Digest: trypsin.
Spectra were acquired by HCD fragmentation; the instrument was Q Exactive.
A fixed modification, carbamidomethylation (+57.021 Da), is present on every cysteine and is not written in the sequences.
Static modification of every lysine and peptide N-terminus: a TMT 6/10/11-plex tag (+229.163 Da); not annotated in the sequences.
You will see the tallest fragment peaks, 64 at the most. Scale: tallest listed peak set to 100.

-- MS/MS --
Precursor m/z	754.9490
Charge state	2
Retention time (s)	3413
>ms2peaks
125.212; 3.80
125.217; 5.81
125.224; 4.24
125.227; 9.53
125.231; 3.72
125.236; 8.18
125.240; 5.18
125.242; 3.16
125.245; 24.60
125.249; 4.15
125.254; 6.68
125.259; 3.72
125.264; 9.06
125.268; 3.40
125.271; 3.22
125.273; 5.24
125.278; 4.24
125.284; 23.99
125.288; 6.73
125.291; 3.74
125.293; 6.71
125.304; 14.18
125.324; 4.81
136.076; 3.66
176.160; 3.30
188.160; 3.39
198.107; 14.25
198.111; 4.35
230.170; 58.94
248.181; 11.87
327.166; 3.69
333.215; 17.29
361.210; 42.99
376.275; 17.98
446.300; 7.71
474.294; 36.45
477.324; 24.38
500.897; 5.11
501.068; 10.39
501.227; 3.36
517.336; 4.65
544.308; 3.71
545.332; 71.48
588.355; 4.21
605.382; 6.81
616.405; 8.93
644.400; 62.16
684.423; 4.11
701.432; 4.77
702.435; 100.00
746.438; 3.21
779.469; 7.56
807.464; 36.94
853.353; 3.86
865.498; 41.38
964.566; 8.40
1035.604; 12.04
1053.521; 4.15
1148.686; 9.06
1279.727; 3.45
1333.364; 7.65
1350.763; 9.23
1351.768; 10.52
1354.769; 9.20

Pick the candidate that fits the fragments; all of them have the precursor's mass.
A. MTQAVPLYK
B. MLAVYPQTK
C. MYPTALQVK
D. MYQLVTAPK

(B)
Tally of matched b and y ions: 3 for A, 13 for B, 3 for C and 3 for D.

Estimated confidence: secure, 99%
Fragment annotation: immonium Y 136.076 | whole tag 230.170 | PQT internal 327.166 | a1 333.215 | b1 361.210 | y1 376.275 | a2 446.300 | b2 474.294 | y2 477.324 | a3 517.336 | b3 545.332 | y3-NH3 588.355 | y3 605.382 | a4 616.405 | b4 644.400 | y4-H2O 684.423 | y4 702.435 | precursor-NH3^2 746.438 | a5 779.469 | b5 807.464 | y5 865.498 | y6 964.566 | y7 1035.604 | y8 1148.686